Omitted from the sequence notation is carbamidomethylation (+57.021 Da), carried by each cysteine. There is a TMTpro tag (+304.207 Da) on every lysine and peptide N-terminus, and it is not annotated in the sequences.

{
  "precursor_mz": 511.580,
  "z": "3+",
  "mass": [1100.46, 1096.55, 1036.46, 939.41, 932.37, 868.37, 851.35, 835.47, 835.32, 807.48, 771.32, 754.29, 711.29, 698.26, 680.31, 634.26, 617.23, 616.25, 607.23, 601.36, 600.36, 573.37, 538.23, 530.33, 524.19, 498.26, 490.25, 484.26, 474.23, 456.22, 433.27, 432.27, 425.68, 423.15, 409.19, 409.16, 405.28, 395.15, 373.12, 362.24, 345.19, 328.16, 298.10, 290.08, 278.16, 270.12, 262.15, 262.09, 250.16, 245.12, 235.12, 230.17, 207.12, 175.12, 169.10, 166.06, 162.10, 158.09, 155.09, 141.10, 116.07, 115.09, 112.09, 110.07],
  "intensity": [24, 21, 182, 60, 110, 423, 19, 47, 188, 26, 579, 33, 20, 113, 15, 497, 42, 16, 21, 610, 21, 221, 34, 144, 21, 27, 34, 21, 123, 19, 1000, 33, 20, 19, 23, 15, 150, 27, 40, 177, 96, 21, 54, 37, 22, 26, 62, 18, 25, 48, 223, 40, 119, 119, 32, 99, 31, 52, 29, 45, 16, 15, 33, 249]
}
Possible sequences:
- GAPAPHCEM(ox)SR | 99%
Mods: oxidation on M9 | Chemical formula: C56[13C]7H102N18[15N]2O20S2 | Monoisotopic mass: 1531.7196 Da | Bonds covered: 10 of 10 | Taxon: Homo sapiens | Observed mass: 1531.718 Da
Ions assigned:
* 175.12 = y1
* 262.15 = y2
* 409.19 = y3
* 538.23 = y4
* 698.26 = y5
* 835.32 = y6
* 932.37 = y7
* 1100.46 = y9
* 362.24 = b1
* 433.27 = b2
* 530.33 = b3
* 601.36 = b4
* 835.47 = b6
* 498.26 = b7++
* 158.09 = y1-NH3
* 245.12 = y2-NH3
* 345.19 = y3-CH4SO
* 474.23 = y4-CH4SO
* 634.26 = y5-CH4SO
* 771.32 = y6-CH4SO
* 409.16 = y6-H2O++
* 868.37 = y7-CH4SO
* 939.41 = y8-CH4SO
* 1036.46 = y9-CH4SO
* 405.28 = a2
* 573.37 = a4
* 807.48 = a6
* 490.25 = parent-CH4SO+++
* 141.10 = AP-CO internal
* 169.10 = AP internal
* 207.12 = PH-CO internal
* 235.12 = PH internal
* 262.09 = CE-CO internal
* 290.08 = CE internal
* 298.10 = HC internal
* 395.15 = PHC internal
* 524.19 = PHCE internal
* 110.07 = imm(H)
* 112.09 = imm(R-NH3)

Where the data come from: The sample is from Homo sapiens. Sample conditions: strain: HepaRG. The proteins underwent trypsin digestion.